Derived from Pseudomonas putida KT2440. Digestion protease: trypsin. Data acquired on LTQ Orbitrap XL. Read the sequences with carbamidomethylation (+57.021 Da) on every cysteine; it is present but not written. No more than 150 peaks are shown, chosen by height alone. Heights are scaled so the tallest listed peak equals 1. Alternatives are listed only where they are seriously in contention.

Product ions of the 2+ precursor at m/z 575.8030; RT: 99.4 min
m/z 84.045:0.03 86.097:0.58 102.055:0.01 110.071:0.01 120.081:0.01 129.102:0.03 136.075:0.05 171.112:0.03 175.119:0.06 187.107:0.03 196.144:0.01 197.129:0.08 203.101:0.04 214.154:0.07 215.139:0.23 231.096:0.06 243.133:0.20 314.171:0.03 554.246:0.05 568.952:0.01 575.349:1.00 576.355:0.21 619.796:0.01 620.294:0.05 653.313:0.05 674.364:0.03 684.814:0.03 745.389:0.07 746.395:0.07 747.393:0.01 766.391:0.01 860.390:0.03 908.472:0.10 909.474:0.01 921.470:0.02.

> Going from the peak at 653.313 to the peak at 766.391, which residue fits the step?
The difference is 113.078, which corresponds to leucine or isoleucine (L/I), residue mass 113.084.

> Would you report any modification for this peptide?
No reportable modification.

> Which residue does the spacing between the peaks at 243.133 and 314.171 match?
The gap is 71.038, which matches alanine (A), residue mass 71.037.

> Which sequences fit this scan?
1. LEAAIVYEDK - 0.99

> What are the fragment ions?
84.045 -> imm E-H2O | 86.097 -> imm L/I | 102.055 -> imm E | 129.102 -> y1-H2O | 136.075 -> imm Y | 215.139 -> a2 | 243.133 -> b2 | 314.171 -> b3 | 554.246 -> y4 | 653.313 -> y5 | 766.391 -> y6 | 908.472 -> y8 | 909.474 -> y8 isotope

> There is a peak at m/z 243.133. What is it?
For m/z 243.133, the assignment is b2: the first 2 residues (LE), charge 1+.

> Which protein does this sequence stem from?
Pseudouridine synthase (rluC, A0A140FW35), residues 93 to 102.